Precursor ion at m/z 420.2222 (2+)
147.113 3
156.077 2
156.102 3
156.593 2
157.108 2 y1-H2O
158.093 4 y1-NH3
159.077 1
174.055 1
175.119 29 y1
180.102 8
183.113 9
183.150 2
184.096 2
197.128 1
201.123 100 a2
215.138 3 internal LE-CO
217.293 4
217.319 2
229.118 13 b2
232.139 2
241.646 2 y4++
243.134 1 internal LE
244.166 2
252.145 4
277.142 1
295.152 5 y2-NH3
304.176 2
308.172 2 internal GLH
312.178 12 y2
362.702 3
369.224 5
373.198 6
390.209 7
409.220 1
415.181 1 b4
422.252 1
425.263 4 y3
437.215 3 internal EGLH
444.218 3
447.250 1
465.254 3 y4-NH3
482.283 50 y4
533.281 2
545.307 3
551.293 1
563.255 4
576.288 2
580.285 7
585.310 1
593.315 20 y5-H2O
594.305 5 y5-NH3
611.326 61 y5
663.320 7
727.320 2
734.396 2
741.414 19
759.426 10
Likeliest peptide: DLEGLHR
Assignment confidence: 99%
Formula: C35H58N12O12 | Monoisotopic mass: 838.4297 Da | Share of listed intensity explained: 70% | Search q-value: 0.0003 | Taxon: Homo sapiens | Observed mass: 838.430 Da | Residues whose order the peaks leave open: D1-L2

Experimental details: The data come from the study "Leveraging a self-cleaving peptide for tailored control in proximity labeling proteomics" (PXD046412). The specimen is from Homo sapiens. Experimental condition: material: cells; extract: streptavidin pull-down of biotinylated proteins. Digestion enzyme: trypsin. The measurements were made on Q Exactive HF. Fragment peaks have been charge-reduced to 1+ wherever their charge could be determined.